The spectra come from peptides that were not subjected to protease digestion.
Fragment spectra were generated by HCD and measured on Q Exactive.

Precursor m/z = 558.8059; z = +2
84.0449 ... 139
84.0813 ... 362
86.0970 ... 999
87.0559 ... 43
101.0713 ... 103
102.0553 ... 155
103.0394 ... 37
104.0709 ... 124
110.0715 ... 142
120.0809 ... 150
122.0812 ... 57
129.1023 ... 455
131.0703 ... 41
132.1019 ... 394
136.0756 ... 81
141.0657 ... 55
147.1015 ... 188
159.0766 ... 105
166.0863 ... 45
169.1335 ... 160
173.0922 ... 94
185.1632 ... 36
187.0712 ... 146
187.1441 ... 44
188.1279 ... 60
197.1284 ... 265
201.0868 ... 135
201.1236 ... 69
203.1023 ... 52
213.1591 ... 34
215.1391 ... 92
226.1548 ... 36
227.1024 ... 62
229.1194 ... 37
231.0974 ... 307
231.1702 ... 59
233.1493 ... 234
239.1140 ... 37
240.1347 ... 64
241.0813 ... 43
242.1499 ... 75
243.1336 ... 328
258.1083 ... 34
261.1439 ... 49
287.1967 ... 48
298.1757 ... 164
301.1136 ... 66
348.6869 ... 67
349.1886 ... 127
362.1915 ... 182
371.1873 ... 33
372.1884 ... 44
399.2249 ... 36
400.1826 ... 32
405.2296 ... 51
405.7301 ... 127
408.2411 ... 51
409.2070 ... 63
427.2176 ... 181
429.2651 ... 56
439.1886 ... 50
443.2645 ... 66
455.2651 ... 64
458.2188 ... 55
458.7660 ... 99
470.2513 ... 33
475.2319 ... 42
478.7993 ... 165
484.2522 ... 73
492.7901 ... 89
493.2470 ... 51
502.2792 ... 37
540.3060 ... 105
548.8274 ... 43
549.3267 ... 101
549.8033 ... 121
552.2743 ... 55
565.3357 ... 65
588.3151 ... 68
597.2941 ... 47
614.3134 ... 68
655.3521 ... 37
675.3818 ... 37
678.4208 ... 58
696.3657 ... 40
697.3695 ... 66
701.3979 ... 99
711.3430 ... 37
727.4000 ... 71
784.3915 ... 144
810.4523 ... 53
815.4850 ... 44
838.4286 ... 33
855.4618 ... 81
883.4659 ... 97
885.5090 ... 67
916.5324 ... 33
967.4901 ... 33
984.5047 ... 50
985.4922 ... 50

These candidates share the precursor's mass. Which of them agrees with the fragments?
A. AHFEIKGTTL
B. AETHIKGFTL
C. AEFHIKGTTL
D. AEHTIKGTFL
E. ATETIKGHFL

Option: B; peptide: AETHIKGFTL. Matches among the b and y ions: 3 for A, 12 for B, 6 for C, 10 for D and 6 for E.

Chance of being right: 99%
Identified fragments:
132.1019	y1 +L
233.1493	y2 +T
565.3357	y5 +KGF
678.4208	y6 +I
815.4850	y7 +H
408.2411	y7++
916.5324	y8 +T
458.7660	y8++
201.0868	b2 +AE
439.1886	b4 +TH
552.2743	b5 +I
985.4922	b9
215.1391	y2-H2O
967.4901	b9-H2O
484.2522	b9-H2O++
173.0922	a2
549.8033	prec-H2O++
84.0449	Imm-E-H2O
84.0813	Imm-K-NH3
86.0970	Imm-L/I
102.0553	Imm-E
110.0715	Imm-H
120.0809	Imm-F